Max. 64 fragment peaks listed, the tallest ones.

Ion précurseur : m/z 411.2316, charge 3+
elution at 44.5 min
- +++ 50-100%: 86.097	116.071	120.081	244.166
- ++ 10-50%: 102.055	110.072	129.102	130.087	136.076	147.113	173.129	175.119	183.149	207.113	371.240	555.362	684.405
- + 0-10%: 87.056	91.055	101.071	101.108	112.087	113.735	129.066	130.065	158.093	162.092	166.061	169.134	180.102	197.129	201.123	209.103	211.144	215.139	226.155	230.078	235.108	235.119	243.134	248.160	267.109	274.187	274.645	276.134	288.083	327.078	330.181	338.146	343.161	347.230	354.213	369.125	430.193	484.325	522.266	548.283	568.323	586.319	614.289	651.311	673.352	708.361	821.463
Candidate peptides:
1) PLEAHEALPVR (confident, 99%)
Molecular formula: C55H90N16O16; Calculated monoisotopic mass: 1230.6721 Da; Error: +0.7 ppm; Explained intensity: 35%; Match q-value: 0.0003; Observed mass: 1230.673 Da
Explained peaks: {"175.119": "y1", "274.187": "y2", "371.240": "y3", "484.325": "y4", "555.362": "y5", "684.405": "y6", "821.463": "y7", "211.144": "b2", "548.283": "b5", "274.645": "b5++", "158.093": "y1-NH3", "354.213": "y3-NH3", "183.149": "a2", "338.146": "internal EAH", "86.097": "immonium L/I", "102.055": "immonium E", "110.072": "immonium H", "112.087": "immonium R-NH3"}

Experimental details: The proteins were cleaved with trypsin. The experiment used Q Exactive as its mass spectrometer.